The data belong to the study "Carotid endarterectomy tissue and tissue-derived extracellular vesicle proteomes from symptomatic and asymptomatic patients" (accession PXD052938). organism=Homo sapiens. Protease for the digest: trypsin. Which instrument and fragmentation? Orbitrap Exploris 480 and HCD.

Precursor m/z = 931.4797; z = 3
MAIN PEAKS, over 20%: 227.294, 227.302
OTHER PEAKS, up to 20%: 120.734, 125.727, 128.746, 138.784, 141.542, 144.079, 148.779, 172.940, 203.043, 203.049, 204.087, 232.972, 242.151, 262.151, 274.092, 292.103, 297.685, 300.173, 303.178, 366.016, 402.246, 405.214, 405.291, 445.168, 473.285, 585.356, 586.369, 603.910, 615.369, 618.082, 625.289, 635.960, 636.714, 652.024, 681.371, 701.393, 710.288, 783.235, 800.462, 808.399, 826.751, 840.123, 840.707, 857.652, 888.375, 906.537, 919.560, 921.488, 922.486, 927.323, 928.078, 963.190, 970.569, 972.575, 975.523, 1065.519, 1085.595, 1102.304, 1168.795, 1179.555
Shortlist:
  LQYFGQALSGGQDLTQDGLVDLAVGAR 0.99
Elemental formula: C122H194N34O41 | Calculated monoisotopic mass: 2791.4141 Da | Backbone bonds with an ion: 12 of 26 | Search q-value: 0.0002 | Species: Homo sapiens | Observed mass: 2791.417 Da | Order taken from the database: L1-Q2, F4-A7, S9-Q16, G18-L19, G25-R27
Labelled peaks: 303.178: y3, 402.246: y4, 473.285: y5, 586.369: y6, 701.393: y7, 800.462: y8, 970.569: y10, 1085.595: y11, 242.151: b2, 405.214: b3, 808.399: b7, 921.488: b8